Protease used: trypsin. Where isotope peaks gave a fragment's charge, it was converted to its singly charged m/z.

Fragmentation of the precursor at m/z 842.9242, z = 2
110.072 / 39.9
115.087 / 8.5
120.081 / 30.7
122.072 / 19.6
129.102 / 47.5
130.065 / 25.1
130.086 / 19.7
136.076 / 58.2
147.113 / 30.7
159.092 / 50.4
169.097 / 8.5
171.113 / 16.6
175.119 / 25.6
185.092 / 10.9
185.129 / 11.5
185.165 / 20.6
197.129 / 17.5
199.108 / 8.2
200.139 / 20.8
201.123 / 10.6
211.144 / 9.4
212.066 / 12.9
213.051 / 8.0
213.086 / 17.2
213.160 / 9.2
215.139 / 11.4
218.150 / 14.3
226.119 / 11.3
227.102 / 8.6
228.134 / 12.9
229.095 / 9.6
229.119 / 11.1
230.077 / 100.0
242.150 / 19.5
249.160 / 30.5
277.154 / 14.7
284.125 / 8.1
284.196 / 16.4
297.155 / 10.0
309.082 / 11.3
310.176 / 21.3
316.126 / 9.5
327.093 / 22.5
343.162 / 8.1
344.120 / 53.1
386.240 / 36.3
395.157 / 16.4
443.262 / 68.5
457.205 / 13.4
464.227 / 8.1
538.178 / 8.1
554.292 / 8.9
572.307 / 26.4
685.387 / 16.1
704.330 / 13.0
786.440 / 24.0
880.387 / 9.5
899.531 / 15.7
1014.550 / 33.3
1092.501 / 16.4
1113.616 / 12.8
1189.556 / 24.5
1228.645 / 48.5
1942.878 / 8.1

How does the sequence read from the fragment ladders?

The neutral mass is 1683.834 Da for the 2+ precursor at m/z 842.9242.

y ladder as read from the C-terminus, with water plus a proton (19.018) as the base:
y1 147.113: +128.095 = K
y2 218.150: +71.037 = A
y4 386.240: +168.090 = possibly A + P
y5 443.262: +57.022 = G
y6 572.307: +129.045 = E
y7 685.387: +113.080 = L/I
y8 786.440: +101.053 = T
y10 1014.550: +228.110 = possibly D + L/I, or E + V, or M + P
y11 1113.616: +99.066 = V
y12 1228.645: +115.029 = D
Subtract the last y ion from the whole peptide (MH+): 456.20 = an unread stretch

b series, read from the N-terminus, starting from a proton (1.007):
b2 230.077: +229.070 = possibly D + N
b3 344.120: +114.043 = N
b4 457.205: +113.085 = L/I

These singly charged ions give only part of the sequence: {229.070}NLDV{228.110}TLEG{168.090}AK. Leu and Ile weigh the same, so both are written L.

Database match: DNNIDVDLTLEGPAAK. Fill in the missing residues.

- DN: calculated 229.070, observed 229.070
- DL: calculated 228.111, observed 228.110
- PA: calculated 168.090, observed 168.090
Its calculated mass is 1683.832 Da, and the precursor gives 1683.834.

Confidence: almost certain, 99%
Ion assignments:
- 147.113: y1
- 218.150: y2
- 386.240: y4
- 443.262: y5
- 572.307: y6
- 685.387: y7
- 786.440: y8
- 1014.550: y10
- 1113.616: y11
- 1228.645: y12
- 230.077: b2
- 344.120: b3
- 457.205: b4
- 129.102: y1-18
- 130.086: y1-17
- 200.139: y2-18
- 201.123: y2-17
- 554.292: y6-18
- 212.066: b2-18
- 213.051: b2-17
- 327.093: b3-17
- 316.126: a3
- 169.097: PA internal
- 197.129: LT-18 internal
- 215.139: LT internal
- 226.119: GPA internal
- 228.134: NI internal
- 229.095: NN internal
- 229.119: ID internal
- 284.125: EGP internal
- 297.155: GPAA internal
- 343.162: NID internal